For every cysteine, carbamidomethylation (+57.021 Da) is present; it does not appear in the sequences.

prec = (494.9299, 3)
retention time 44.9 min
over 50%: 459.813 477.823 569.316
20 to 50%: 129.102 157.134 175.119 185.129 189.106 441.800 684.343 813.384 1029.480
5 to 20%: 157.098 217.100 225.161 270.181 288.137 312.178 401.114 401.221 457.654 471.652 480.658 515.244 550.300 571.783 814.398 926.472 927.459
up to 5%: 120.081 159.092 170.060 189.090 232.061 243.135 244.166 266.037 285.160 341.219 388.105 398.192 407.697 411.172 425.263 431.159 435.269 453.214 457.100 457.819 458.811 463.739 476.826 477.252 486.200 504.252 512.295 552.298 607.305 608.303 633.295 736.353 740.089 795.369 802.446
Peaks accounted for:
- 569.316: y5
- 813.384: y7
- 684.343: y6
- 175.119: y1
- 926.472: y8
- 312.178: y2
- 795.369: y7-H2O
- 425.263: y3
- 398.192: y7-H2O++
- 512.295: y4
- 463.739: y8++
- 285.160: y5++
Sequences that fit:
1) VIALCIEDGSIHR	almost certain
Modifications: only the fixed ones
Molecular formula: C63H107N19O20S
Calculated monoisotopic mass: 1481.7660 Da
Mass error: +1.2 ppm
Intensity explained: 25%
Bond coverage: 8 of 12
Protein's organism: Homo sapiens

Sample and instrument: Species sampled: Homo sapiens. Precursors were fragmented using HCD.